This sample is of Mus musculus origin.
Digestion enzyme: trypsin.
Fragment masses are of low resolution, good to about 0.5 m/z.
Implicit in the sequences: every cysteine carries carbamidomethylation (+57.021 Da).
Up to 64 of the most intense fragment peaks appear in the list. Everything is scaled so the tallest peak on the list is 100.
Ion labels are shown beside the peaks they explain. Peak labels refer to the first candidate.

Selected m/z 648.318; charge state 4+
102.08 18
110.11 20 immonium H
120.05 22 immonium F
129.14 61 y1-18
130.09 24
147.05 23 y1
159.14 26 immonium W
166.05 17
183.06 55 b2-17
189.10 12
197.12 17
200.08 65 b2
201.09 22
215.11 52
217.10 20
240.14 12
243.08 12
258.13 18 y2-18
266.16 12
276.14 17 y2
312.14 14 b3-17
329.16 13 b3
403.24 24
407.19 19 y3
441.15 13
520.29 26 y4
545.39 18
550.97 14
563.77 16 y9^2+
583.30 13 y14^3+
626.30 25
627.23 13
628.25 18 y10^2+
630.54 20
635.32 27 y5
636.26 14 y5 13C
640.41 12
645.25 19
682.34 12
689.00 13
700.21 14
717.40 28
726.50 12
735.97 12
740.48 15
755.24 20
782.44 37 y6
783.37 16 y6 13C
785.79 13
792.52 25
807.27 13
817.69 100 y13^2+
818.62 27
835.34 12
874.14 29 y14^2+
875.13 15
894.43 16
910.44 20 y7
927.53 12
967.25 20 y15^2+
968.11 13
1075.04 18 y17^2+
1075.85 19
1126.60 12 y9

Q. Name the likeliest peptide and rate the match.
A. AQELSEWIHQLESEKFDLMEK
ID confidence: 99%

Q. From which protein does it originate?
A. Troponin T, slow skeletal muscle (Tnnt1, O88346), residues 207 to 227.

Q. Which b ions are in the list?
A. b2 and b3.